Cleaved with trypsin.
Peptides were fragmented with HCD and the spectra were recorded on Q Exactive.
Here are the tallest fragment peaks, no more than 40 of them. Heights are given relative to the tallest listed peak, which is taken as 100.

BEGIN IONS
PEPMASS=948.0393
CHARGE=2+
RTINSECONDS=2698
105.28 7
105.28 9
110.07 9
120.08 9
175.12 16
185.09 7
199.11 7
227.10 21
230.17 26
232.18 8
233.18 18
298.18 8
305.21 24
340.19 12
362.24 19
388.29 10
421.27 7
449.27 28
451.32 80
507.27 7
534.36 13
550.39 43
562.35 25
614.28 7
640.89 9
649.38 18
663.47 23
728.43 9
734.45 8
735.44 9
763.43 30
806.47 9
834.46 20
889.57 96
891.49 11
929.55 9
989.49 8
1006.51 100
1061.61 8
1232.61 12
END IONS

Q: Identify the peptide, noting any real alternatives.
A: (tmtpro)-GSLSNAGDPEIVK(tmtpro)
Assignment confidence: 99%

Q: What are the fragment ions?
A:
451.32 y1
550.39 y2
663.47 y3
889.57 y5
1061.61 y7
362.24 b1
449.27 b2
562.35 b3
649.38 b4
763.43 b5
834.46 b6
891.49 b7
1006.51 b8
1232.61 b10
989.49 b8-NH3
421.27 a2
534.36 a3
806.47 a6
199.11 int. PE-CO
227.10 int. PE
340.19 int. PEI
305.21 tag ion

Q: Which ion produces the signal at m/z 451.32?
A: That peak, m/z 451.32, is y1: the last residue (K), charge 1+.

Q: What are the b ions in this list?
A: b1, b2, b3, b4, b5, b6, b7, b8 and b10.

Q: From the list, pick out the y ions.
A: y1, y2, y3, y5 and y7.

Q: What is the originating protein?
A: Nardilysin (NRDC, O43847), residues 93 to 105.